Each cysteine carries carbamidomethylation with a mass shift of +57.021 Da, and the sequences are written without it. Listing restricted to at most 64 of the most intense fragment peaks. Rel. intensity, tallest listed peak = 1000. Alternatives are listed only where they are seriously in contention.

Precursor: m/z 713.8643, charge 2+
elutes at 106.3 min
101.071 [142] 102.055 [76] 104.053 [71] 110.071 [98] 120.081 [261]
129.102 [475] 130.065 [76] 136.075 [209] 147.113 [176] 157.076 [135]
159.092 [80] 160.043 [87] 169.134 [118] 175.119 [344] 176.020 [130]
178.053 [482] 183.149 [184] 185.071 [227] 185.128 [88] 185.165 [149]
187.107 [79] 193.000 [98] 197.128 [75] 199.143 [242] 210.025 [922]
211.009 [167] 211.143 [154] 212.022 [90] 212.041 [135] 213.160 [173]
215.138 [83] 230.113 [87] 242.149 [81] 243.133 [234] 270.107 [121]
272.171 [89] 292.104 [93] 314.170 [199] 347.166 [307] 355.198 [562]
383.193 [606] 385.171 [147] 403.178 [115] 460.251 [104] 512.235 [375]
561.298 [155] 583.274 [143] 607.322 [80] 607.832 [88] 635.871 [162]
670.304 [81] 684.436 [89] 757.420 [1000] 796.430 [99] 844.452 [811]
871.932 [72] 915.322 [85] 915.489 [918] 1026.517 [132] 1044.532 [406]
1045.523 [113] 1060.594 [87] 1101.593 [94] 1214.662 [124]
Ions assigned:
- Imm-Q, 101.071
- Imm-E, 102.055
- internal PV-CO, 169.134
- y1, 175.119
- internal AL, 185.128
- internal PV, 197.128
- internal TI, 215.138
- internal LE, 243.133
- b3, 270.107
- internal ALE, 314.170
- y3, 347.166
- a4, 355.198
- b4, 383.193
- internal EASP, 385.171
- y4, 460.251
- b5, 512.235
- y5, 561.298
- b6, 583.274
- b7, 670.304
- y7, 757.420
- y8, 844.452
- y9, 915.489
- y10-H2O, 1026.517
- y10, 1044.532
Proposed sequence: [-17.0265]-QSALEASPVTIGDR 99%
Molecular formula: C60H99N17O23
Monoisotopic mass: 1425.7100 Da
Mass error: +2.9 ppm
Matched intensity: 53%
Cleavages seen: 9 of 13

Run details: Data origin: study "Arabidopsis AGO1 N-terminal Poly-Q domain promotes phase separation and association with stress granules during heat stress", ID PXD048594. The sample originates from Arabidopsis thaliana. Experimental condition: material: seedlings, GFP immunoprecipitate. Proteins were digested with trypsin. The mass spectrometer used for acquisition was Q Exactive Plus.